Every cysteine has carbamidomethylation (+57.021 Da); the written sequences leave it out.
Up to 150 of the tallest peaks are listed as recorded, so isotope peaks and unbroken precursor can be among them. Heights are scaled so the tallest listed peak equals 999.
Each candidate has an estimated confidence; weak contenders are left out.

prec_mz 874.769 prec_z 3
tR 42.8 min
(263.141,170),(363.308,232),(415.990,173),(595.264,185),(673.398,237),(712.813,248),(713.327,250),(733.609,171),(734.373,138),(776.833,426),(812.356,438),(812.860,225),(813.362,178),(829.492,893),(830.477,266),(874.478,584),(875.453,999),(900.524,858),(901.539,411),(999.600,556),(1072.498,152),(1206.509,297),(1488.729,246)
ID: ADASFGRDEQEFAQAVAGVLANSIR [90%]
Modified residues: none
Elemental formula: C112H176N34O39
Monoisotopic mass: 2621.2834 Da
Intensity explained: 52%
Backbone bonds with an ion: 7 of 24
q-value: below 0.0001
From protein: histidine kinase (MXAN_4640, Q1D3G7)
Protein positions: 263-287
Organism: Myxococcus xanthus
Neutral mass: 2621.285 Da
Interpreted peaks:
- 829.492: y8
- 900.524: y9
- 999.600: y10
- 812.356: b15++
- 776.833: b14++
- 1206.509: b11
- 712.813: b13++
- 673.398: y6
- 812.860: b15++ isotope
- 813.362: b15++ 2nd isotope

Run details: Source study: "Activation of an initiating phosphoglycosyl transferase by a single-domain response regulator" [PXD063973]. Taxonomy: Myxococcus xanthus DK 1622. Sample conditions: strain: DK1622 background; material: cells. Digest: trypsin. MS/MS on Orbitrap Exploris 480, fragmentation by HCD.